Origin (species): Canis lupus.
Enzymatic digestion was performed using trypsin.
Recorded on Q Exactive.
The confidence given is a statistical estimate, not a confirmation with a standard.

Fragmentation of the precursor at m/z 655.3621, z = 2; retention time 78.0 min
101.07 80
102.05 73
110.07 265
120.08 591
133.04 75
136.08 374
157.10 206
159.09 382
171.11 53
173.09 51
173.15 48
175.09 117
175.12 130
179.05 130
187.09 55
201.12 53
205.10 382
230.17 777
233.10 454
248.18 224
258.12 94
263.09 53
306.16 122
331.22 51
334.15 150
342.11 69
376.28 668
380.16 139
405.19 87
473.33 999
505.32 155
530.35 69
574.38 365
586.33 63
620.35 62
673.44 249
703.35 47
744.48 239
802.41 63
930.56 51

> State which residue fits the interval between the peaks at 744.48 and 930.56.
A gap of 186.08 fits tryptophan (W), residue mass 186.08.

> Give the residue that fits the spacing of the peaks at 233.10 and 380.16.
For a gap of 147.06, the match is phenylalanine (F), with residue mass 147.07.

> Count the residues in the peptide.
Residue count: 9.

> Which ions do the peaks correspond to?
120.08 → immonium F
159.09 → immonium W
171.11 → AV internal
201.12 → VT internal
205.10 → a2+
230.17 → intact tag
233.10 → b2+
258.12 → WA internal
306.16 → FW-CO internal
334.15 → FW internal
376.28 → y1+
380.16 → b3+
405.19 → FWA internal
473.33 → y2+
574.38 → y3+
673.44 → y4+
744.48 → y5+
930.56 → y6+

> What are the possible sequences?
* TMFWAVTPK[TMT6plex] - almost certain, 99%

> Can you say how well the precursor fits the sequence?
theoretical_mz=655.3624; error=-0.5 ppm.

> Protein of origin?
Pregnancy zone protein-like (LOC611458, A0A8P0NTM6), residues 858 to 866; number of other genes with the same peptide: 9.

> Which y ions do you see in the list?
y1, y2, y3, y4, y5 and y6.